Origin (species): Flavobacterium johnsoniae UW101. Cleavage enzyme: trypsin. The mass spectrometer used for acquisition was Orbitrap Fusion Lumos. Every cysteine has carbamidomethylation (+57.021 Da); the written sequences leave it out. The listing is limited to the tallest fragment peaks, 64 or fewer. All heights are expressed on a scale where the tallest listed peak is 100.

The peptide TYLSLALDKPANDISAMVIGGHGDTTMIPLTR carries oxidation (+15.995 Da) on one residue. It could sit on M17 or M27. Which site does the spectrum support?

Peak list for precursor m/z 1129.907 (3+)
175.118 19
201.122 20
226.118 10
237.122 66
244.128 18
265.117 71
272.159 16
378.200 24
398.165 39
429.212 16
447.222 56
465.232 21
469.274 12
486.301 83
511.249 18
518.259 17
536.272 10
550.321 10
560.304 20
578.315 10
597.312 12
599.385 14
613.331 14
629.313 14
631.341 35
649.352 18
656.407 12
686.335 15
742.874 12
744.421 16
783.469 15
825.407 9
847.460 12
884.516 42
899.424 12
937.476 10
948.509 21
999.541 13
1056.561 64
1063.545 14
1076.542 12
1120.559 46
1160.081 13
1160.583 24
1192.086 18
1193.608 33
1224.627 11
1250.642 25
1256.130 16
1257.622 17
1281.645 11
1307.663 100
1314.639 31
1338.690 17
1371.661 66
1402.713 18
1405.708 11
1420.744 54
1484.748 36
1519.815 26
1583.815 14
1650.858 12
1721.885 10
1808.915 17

ion(s): y10 at 1120.559, y13 at 1371.661 and y14 at 1484.748 | fits: M27 | does not fit: M17. M27 bears the modification, and the peptide is TYLSLALDKPANDISAMVIGGHGDTTM(ox)IPLTR.

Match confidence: 0.99
Ion assignments: y13-CH4SO 1307.663 | y4 486.301 | b2 265.117 | a2 237.122 | y13 1371.661 | y10-CH4SO 1056.561 | b4-H2O 447.222 | y14-CH4SO 1420.744 | y10 1120.559 | y8-CH4SO 884.516 | internal PAND 398.165 | y14 1484.748 | b6-H2O 631.341 | y12 1314.639 | y15-CH4SO 1519.815 | y12-CH4SO 1250.642 | y23-CH4SO++ isotope 1160.583 | b3 378.200 | b4 465.232 | y8 948.509 | b5-H2O 560.304 | internal LS 201.122 | y1 175.118 | internal DK 244.128 | y23++ 1192.086 | b13 1402.713 | b6 649.352 | internal PANDI 511.249 | y11 1257.622 | y18-CH4SO 1808.915 | internal SLA 272.159 | b7-H2O 744.421 | y24++ 1256.130 | y7-CH4SO 783.469 | y13++ 686.335 | y5 599.385 | y15 1583.815 | y11++ 629.313 | y9 1063.545 | y9-CH4SO 999.541 | y23-CH4SO++ 1160.081 | y16-CH4SO 1650.858 | y11-CH4SO++ 597.312 | y4-NH3 469.274 | y14++ 742.874 | y7 847.460 | y27++ 1405.708 | b5 578.315 | a5 550.321 | y17-CH4SO 1721.885